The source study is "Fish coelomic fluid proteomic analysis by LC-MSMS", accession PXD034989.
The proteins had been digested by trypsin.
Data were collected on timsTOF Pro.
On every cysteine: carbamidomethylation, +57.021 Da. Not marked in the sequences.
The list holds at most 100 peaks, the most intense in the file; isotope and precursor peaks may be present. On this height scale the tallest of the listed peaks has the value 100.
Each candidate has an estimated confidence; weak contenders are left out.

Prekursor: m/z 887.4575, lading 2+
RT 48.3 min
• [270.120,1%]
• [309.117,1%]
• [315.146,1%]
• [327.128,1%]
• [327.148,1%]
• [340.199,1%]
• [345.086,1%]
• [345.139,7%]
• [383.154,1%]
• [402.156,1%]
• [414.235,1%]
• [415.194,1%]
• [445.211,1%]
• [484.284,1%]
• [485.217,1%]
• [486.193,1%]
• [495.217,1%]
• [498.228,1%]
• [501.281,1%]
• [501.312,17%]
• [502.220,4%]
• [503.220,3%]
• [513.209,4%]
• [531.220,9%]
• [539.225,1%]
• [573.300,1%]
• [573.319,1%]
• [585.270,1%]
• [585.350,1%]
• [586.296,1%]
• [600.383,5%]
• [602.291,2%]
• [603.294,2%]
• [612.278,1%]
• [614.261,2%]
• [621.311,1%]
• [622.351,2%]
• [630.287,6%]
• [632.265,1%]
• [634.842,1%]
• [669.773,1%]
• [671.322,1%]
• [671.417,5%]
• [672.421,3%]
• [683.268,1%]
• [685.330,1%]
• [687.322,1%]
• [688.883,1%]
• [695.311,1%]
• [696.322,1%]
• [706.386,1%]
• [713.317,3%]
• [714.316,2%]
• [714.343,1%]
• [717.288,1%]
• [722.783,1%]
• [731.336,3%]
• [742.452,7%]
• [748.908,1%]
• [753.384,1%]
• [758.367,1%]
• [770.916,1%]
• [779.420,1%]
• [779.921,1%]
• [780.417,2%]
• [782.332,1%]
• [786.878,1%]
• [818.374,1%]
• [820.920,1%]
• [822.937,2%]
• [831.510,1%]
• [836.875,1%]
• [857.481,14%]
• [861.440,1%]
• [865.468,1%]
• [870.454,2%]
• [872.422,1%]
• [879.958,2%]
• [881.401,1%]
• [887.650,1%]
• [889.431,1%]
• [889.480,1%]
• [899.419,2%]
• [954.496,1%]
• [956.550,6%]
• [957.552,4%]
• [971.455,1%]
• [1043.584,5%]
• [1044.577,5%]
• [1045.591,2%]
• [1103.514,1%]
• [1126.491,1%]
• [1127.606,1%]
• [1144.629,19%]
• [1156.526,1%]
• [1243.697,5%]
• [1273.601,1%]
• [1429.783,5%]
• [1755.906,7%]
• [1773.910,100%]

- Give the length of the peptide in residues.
  The peptide has 16 residues.

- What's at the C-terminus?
  Arginine, written R.

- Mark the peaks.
  315.146 = int QW, 327.128 = b(3)-H2O, 345.139 = b(3), 484.284 = y(4)-NH3, 501.312 = y(4), 503.220 = a(4), 513.209 = b(4)-H2O, 531.220 = b(4), 600.383 = y(5), 602.291 = a(5), 612.278 = b(5)-H2O, 622.351 = y(12)^2, 630.287 = b(5), 671.417 = y(6), 672.421 = y(6)+i, 706.386 = y(13)-H2O^2, 713.317 = b(6)-H2O, 714.316 = b(6)-H2O+i, 731.336 = b(6), 742.452 = y(7), 770.916 = y(14)-NH3^2, 779.420 = y(14)^2, 818.374 = b(7), 822.937 = y(15)^2, 857.481 = y(8), 899.419 = b(8)-H2O, 956.550 = y(9), 957.552 = y(9)+i, 1043.584 = y(10), 1127.606 = y(11)-NH3, 1144.629 = y(11), 1156.526 = b(11)-H2O, 1243.697 = y(12), 1273.601 = b(12), 1429.783 = y(13), 1773.910 = p

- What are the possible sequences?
  ESQWVTSVDAAVPTKR
Confidence in the match: confident
Also possible: none